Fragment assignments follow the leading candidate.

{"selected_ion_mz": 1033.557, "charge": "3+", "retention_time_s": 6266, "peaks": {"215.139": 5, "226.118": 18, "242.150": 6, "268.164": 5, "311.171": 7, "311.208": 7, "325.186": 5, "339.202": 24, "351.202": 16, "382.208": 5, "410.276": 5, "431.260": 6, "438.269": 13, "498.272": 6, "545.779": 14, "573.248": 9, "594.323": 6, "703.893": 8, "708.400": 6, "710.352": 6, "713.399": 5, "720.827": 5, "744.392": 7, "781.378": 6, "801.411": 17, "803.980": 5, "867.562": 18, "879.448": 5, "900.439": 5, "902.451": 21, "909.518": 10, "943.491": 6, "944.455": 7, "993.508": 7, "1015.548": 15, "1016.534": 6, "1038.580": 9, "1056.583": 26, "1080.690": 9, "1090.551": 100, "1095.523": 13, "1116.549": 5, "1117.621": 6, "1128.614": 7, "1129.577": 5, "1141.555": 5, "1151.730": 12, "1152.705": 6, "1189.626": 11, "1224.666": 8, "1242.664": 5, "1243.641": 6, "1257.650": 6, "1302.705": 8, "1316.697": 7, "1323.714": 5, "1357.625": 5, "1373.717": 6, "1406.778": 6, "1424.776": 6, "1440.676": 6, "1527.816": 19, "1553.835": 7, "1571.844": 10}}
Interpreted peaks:
int. PGA: 226.118
b3: 242.150
int. PAV: 268.164
int. VPGG: 311.171
int. PGAL: 339.202
int. PGGVA: 382.208
int. PGALV: 438.269
y12++: 545.779
y6: 594.323
y9: 879.448
b12: 909.518
y11: 993.508
b13-H2O: 1038.580
b13: 1056.583
y12: 1090.551
y13: 1189.626
b15: 1224.666
y14: 1302.705
y15: 1373.717
b17-H2O: 1406.778
b17: 1424.776
y17: 1527.816
b18-H2O: 1553.835
b18: 1571.844
Match: LAGAGLGAGLGAFPAVTFPGALVPGGVADAAAAYK
Posterior probability: 90%
Modified residues: none
Elemental formula: C144H224N36O40
Calculated mass: 3097.6601 Da
Matched intensity: 52%
Bonds covered: 13 of 34
From protein: Elastin (ELN, P15502)
Protein positions: 70-104
Taxon: Homo sapiens
Neutral mass: 3097.649 Da
Order not shown by the fragments: L1-G3, A4-A12, P14-A15, V16-T17, P19-G20, V27-D29, A30-K35

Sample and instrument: The sample material stems from Homo sapiens. Experimental condition: material: lung tissue; clinical group: lung adenocarcinoma tumor; method: nanoLC-MS/MS, Q Exactive Plus, data-dependent, label-free. Fragmentation was done with HCD.